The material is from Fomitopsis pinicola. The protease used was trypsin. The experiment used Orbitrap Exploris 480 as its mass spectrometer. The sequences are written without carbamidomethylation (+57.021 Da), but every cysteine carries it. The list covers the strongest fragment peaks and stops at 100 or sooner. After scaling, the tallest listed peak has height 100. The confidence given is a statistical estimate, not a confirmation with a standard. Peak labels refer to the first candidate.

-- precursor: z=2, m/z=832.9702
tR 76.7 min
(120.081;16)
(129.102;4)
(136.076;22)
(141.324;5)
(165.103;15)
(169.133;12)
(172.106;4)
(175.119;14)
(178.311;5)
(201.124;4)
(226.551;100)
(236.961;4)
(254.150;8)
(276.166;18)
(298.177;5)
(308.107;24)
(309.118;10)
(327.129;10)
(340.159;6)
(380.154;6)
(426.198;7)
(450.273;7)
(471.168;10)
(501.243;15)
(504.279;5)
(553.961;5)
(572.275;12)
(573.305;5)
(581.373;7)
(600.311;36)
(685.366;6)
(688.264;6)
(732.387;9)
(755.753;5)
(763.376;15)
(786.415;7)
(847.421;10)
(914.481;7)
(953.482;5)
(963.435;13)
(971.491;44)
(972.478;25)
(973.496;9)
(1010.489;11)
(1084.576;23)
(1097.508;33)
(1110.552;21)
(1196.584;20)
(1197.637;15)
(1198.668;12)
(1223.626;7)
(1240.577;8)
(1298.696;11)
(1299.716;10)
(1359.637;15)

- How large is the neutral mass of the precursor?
  (m/z − 1.00728) × 2 = 1663.926 Da.

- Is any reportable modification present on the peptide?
  Modifications to report: none.

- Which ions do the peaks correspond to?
  175.119 = y1, 254.150 = internal-GPV, 298.177 = internal-PVT, 327.129 = internal-PND, 450.273 = b5-H2O, 501.243 = y4, 572.275 = y5, 581.373 = b6, 685.366 = y6, 786.415 = y7, 914.481 = y8, 953.482 = y9-H2O, 971.491 = y9, 1084.576 = y10, 1197.637 = y11, 1298.696 = y12

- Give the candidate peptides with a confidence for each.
  LGPVTLLGQTIAPNDR [firm, 99%]
Probably co-isolated: FCYVSYDLDLDTR (2+, m/z 833.88): 276.166 = y2, 308.107 = b2, 471.168 = b3, 504.279 = y4, 732.387 = y6, 847.421 = y7, 1097.508 = y9, 1196.584 = y10, 1359.637 = y11